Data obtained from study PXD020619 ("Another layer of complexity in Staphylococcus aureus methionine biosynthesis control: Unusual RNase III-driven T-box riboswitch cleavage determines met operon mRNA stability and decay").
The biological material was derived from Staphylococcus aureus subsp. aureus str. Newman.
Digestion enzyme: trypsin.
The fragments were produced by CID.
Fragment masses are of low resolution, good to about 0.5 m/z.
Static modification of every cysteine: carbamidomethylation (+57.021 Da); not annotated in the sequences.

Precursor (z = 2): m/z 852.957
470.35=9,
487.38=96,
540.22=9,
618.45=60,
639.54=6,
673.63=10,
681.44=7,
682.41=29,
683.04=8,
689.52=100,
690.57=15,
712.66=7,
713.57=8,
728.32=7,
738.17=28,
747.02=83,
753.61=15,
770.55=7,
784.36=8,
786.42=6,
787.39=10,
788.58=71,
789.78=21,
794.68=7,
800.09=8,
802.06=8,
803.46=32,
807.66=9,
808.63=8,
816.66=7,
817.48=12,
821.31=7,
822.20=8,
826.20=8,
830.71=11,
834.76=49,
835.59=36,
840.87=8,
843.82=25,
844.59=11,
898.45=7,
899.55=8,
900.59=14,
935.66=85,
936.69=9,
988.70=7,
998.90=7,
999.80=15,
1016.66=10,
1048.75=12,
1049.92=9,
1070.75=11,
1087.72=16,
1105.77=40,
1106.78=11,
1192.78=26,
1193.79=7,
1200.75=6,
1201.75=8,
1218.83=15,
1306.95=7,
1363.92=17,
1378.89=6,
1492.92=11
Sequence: VIEGNSGLFVAMPSKR - firm, 99%
Modified residues: none
Chemical formula: C75H125N21O22S
Calculated monoisotopic mass: 1703.9029 Da
Backbone bonds with an ion: 12 of 15
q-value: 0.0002
Organism: Staphylococcus aureus
Residues the ladder does not order: P13-R16
Peak labels: 470.35 y4-NH3, 487.38 y4, 618.45 y5, 639.54 b7-H2O, 673.63 y13-H2O++, 682.41 y13++, 689.52 y6, 690.57 y6 isotope, 738.17 y14-H2O++, 747.02 y14++, 788.58 y7, 794.68 y15-H2O++, 803.46 y15++, 899.55 b9-H2O, 900.59 b9-NH3, 935.66 y8, 936.69 y8 isotope, 988.70 a10, 1016.66 b10, 1048.75 y9, 1049.92 y9 isotope, 1070.75 b11-NH3, 1087.72 b11, 1105.77 y10, 1106.78 y10 isotope, 1192.78 y11, 1193.79 y11 isotope, 1200.75 b12-H2O, 1201.75 b12-NH3, 1218.83 b12, 1306.95 y12, 1363.92 y13, 1492.92 y14